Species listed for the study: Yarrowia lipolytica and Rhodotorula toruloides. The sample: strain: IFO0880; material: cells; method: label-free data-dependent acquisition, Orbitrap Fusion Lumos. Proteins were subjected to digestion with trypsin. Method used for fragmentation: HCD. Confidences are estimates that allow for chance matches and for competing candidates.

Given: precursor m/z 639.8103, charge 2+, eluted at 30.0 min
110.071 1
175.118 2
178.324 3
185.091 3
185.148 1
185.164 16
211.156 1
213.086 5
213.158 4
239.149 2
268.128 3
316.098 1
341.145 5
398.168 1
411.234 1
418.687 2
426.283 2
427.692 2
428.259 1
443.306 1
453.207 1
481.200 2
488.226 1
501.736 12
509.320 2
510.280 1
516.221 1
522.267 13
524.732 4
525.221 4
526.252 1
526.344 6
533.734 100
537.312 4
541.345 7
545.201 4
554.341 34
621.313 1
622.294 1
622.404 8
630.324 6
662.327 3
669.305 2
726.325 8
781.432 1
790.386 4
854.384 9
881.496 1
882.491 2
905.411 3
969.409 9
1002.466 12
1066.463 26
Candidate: VIPDQGM(ox)PSYR
Assignment confidence: 99%
Molecular formula: C55H87N15O18S
Mass error: -1.1 ppm
Matched intensity: 72%
Bond coverage: 7 of 10
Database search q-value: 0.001
Protein: BY PROTMAP: gi|472586413|gb|EMS23941.1| DnaJ family protein [Rhodosporidium toruloides NP11] gi|647397499|emb|CDR40547.1| RHTO0S05e04764g1_1 [Rhodosporidium toruloides] (FGENESH: predicted gene_6.345, A0A0K3CG62)
Organism: Rhodotorula toruloides
Measured neutral mass: 1277.606 Da
Order taken from the database: V1-I2, P8-Y10
Peak identities: 533.73 is y9++; 1066.46 is y9; 185.16 is a2; 522.27 is y4; 1002.47 is y9-CH4SO; 501.74 is y9-CH4SO++; 854.38 is y7; 969.41 is y8; 726.33 is y6; 213.09 is internal PD; 341.15 is internal PDQ; 524.73 is y9-H2O++; 545.20 is internal PDQGM(ox); 790.39 is y7-CH4SO; 213.16 is b2; 525.22 is y9-NH3++; 905.41 is y8-CH4SO; 185.09 is internal PS; 662.33 is y6-CH4SO; 175.12 is y1; 427.69 is y7++; 669.31 is y5; 418.69 is y7-H2O++; 398.17 is internal PDQG